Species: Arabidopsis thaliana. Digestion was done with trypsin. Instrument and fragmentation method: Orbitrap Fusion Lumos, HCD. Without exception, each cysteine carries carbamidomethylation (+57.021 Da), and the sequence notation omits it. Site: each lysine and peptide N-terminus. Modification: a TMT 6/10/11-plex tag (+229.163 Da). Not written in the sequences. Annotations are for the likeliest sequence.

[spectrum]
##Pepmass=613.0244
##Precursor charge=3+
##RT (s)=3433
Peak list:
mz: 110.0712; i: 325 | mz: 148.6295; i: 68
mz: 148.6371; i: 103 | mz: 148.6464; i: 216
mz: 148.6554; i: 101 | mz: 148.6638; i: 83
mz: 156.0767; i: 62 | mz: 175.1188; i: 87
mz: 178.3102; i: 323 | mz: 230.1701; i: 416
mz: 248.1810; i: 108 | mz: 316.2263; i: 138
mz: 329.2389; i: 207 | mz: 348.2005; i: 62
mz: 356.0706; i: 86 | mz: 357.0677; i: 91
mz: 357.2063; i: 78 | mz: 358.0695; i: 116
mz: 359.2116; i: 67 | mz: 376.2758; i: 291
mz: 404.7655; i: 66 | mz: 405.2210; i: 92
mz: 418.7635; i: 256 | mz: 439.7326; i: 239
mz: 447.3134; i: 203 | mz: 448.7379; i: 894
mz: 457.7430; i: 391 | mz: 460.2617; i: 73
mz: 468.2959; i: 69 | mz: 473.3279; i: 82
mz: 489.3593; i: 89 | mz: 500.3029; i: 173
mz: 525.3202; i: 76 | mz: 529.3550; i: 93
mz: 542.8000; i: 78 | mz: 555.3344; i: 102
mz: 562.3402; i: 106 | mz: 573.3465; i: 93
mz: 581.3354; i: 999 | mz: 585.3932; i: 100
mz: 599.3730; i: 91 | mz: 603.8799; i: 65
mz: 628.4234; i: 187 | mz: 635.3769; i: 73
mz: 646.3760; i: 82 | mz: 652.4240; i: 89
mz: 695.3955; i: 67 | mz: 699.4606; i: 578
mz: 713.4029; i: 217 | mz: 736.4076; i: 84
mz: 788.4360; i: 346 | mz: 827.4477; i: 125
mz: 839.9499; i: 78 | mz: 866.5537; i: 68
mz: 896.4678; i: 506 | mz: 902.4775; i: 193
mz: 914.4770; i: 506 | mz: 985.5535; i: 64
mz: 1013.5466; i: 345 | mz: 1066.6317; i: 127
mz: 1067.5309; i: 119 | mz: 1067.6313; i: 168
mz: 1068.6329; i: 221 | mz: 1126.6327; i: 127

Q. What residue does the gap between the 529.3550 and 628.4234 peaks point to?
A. For a gap of 99.0684, the match is valine (V), with residue mass 99.0684.

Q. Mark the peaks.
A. y1 +K (376.28), y2 +A (447.31), y3 +D (562.34), y5 +PE (788.44), y6 +N (902.48), b1 +V (329.24), b3 +SL (529.36), b4 +V (628.42), b5 +A (699.46), b6++ +H (418.76), b7++ +V (468.30), b8++ +N (525.32), imm. H (110.07), cleaved tag (230.17)

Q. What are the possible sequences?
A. VSLVAHVNPEDAK
ID confidence: 0.99

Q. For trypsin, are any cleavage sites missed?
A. Zero missed sites.

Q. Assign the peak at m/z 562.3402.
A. The ion at m/z 562.3402 is y3, corresponding to the last 3 residues (DAK), charge 1+.

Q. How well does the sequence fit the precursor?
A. Calculated m/z 613.0243 implies an error of +0.2 ppm.